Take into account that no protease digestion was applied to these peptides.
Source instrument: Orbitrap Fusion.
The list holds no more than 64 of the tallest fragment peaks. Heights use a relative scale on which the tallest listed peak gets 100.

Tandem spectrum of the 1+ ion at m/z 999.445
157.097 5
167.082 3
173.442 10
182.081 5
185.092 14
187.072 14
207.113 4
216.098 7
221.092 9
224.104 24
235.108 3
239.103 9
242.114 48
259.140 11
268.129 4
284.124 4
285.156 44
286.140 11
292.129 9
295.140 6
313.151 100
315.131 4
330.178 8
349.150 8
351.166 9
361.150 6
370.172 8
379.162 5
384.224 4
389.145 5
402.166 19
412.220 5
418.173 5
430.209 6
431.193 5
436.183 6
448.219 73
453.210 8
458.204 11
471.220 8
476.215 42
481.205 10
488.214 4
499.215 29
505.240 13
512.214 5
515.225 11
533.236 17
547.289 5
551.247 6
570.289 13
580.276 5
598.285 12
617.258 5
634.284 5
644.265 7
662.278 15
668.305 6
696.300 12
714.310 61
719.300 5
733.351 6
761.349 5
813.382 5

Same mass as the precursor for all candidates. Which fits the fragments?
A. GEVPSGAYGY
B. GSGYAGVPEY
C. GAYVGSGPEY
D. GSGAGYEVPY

Answer: A (GEVPSGAYGY). How many b and y ions match? 10 for A, 2 for B, 3 for C and 1 for D.

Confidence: 99%
Fragment matches: y(1) 182.081 | b(2) 187.072 | y(2)-H2O 221.092 | y(2) 239.103 | b(3) 286.140 | y(3) 402.166 | a(7) 570.289 | b(7)-H2O 580.276 | b(7) 598.285 | y(6) 617.258 | y(7)-H2O 696.300 | y(7) 714.310 | a(8) 733.351 | b(8) 761.349 | y(8) 813.382